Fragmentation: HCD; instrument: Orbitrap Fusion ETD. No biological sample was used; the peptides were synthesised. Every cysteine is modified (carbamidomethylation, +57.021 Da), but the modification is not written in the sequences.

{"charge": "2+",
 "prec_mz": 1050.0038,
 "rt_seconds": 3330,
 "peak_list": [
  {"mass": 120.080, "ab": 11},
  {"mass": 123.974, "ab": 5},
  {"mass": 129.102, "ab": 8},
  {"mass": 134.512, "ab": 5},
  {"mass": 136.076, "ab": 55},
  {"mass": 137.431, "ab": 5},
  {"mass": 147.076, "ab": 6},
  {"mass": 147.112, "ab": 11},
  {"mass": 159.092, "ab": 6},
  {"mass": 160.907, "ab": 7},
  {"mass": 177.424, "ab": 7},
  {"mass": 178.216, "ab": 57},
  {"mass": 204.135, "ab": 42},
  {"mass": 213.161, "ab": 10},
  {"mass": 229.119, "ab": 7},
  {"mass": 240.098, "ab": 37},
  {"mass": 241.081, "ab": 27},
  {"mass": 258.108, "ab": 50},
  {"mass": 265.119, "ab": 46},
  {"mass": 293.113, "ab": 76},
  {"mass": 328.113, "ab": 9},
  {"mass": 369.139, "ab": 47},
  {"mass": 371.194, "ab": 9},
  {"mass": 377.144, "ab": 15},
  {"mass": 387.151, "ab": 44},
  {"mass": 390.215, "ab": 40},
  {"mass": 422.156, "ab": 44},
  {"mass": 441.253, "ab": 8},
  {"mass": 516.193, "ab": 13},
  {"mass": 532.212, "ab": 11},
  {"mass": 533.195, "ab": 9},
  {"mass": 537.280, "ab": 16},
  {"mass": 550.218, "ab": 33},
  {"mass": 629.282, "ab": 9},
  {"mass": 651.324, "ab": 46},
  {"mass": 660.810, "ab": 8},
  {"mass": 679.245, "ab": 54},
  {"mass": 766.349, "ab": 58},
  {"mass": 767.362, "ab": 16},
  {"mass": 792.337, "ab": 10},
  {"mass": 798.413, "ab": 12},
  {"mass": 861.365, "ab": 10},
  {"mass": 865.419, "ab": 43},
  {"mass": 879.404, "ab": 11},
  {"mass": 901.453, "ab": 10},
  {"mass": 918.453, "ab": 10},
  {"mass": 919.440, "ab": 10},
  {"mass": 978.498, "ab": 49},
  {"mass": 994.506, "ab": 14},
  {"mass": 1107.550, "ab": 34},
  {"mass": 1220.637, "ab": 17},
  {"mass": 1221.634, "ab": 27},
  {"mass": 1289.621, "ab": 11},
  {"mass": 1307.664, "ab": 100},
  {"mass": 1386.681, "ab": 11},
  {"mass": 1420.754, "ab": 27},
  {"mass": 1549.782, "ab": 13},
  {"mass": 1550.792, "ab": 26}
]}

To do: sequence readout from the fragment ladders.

Neutral mass 2097.993 Da (precursor m/z 1050.0038, 2+).

The y series goes from the C-terminus, and its starting value is water plus a proton (19.018):
y1 147.112: +128.094 = K
y2 204.135: +57.023 = G
y3 390.215: +186.080 = W
y4 537.280: +147.065 = F
y5 651.324: +114.044 = N
y6 766.349: +115.025 = D
y7 865.419: +99.070 = V
y8 978.498: +113.079 = L/I
y9 1107.550: +129.052 = E
y10 1220.637: +113.087 = L/I
y11 1307.664: +87.027 = S
y12 1420.754: +113.090 = L/I
y13 1549.782: +129.028 = E
Beyond the last y ion, up to the whole peptide (MH+): 549.22 = unidentified residues

b ions: N-terminus first, starting mass one proton (1.007):
b2 293.113: +292.106 = a gap (could be E + Y, in either order)
b3 422.156: +129.043 = E
b4 550.218: +128.062 = Q
b5 679.245: +129.027 = E
b6 792.337: +113.092 = L/I

These singly charged ions give only part of the sequence: [292.106]EQELSLELVDNFWGK. Read L as L or I.

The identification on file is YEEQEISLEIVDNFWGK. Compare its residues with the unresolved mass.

The gap of 292.106 is YE, calculated 292.106.
Its calculated mass is 2097.990 Da, and the precursor gives 2097.993.

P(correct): 99%
Annotation:
| m/z | ion |
|---|---|
| 120.080 | imm. F |
| 129.102 | y1-18 |
| 136.076 | imm. Y |
| 147.112 | y1 |
| 159.092 | imm. W |
| 204.135 | y2 |
| 213.161 | int(IV) |
| 240.098 | int(EQ-18) |
| 258.108 | int(EQ) |
| 265.119 | a2 |
| 293.113 | b2 |
| 369.139 | int(EEQ-18) |
| 371.194 | int(QEI) |
| 377.144 | int(DNF) |
| 387.151 | int(EEQ) |
| 390.215 | y3 |
| 422.156 | b3 |
| 516.193 | int(EEQE) |
| 532.212 | b4-18 |
| 533.195 | b4-17 |
| 537.280 | y4 |
| 550.218 | b4 |
| 651.324 | y5 |
| 679.245 | b5 |
| 766.349 | y6 |
| 767.362 | y6 13C |
| 792.337 | b6 |
| 861.365 | b7-18 |
| 865.419 | y7 |
| 978.498 | y8 |
| 1107.550 | y9 |
| 1220.637 | y10 |
| 1307.664 | y11 |
| 1420.754 | y12 |
| 1549.782 | y13 |